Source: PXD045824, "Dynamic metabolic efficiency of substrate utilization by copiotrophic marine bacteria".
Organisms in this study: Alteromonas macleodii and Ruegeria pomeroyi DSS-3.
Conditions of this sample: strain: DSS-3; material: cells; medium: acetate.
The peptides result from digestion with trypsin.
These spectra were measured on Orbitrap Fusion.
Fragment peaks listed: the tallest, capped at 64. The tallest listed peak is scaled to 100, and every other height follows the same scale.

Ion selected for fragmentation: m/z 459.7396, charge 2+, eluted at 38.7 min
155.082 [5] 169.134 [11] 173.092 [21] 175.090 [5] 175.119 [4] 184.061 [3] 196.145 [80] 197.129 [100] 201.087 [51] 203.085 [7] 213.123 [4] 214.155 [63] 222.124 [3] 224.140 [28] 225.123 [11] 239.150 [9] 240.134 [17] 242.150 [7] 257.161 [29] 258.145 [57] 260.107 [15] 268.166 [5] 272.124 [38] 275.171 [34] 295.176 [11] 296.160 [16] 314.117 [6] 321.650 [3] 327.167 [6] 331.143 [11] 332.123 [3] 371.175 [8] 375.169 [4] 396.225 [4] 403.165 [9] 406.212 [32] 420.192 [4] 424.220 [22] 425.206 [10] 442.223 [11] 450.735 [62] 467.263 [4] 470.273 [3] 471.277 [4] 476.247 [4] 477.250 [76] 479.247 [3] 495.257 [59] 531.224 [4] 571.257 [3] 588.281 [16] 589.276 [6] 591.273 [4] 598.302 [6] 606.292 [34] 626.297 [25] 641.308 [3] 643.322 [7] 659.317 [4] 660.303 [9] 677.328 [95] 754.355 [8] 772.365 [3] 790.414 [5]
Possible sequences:
* QIAEAMQK | 99%
PTMs: none
Molecular formula: C38H67N11O13S
Precursor mass error: +0.6 ppm
Matched intensity: 72%
Cleavages seen: 7 of 7
Annotation: AE-CO internal at 173.092; AM-CO internal at 175.090; AE internal at 201.087; AM internal at 203.085; a2 at 214.155; b2-H2O at 224.140; b2-NH3 at 225.123; b2 at 242.150; y2-H2O at 257.161; y2-NH3 at 258.145; MQ internal at 260.107; AEA internal at 272.124; y2 at 275.171; b3-H2O at 295.176; b3-NH3 at 296.160; AMQ internal at 331.143; AEAM internal at 403.165; y3 at 406.212; b4-H2O at 424.220; b4-NH3 at 425.206; p-H2O 2+ at 450.735; y4 at 477.250; b5-H2O at 495.257; y5-H2O at 588.281; y5 at 606.292; b6-H2O at 626.297; y6-H2O at 659.317; y6-NH3 at 660.303; y6 at 677.328; b7-H2O at 754.355; b7 at 772.365; y7 at 790.414